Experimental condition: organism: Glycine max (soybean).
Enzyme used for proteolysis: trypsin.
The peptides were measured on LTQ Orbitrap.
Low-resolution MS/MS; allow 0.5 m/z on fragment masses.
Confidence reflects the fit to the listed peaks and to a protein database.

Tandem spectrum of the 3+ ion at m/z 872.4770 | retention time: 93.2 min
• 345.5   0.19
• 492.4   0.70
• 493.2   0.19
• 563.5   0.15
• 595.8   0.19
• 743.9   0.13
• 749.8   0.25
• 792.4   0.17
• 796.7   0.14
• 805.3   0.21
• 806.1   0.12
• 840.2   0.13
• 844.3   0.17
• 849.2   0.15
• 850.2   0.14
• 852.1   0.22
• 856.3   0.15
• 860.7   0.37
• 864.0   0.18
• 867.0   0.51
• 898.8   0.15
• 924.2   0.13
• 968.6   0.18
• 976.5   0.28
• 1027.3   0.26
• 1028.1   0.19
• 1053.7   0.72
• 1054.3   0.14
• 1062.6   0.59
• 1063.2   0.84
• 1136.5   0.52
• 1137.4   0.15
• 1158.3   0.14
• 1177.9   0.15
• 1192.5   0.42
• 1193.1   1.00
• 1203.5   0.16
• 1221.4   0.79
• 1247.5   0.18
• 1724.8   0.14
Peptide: GNVGGLIGTGLNVVGSTLDNLTAFLGR (confidence 60%)
Precursor neutral mass: 2614.409 Da
Labelled peaks:
345.5 y3
492.4 y4
563.5 y5
924.2 y18²⁺
1053.7 b12
805.3 b18²⁺
1724.8 b19
976.5 b21²⁺
1027.3 b22²⁺
1062.6 b23²⁺
1136.5 b24²⁺
1193.1 b25²⁺
1221.4 b26²⁺
796.7 b18-H2O²⁺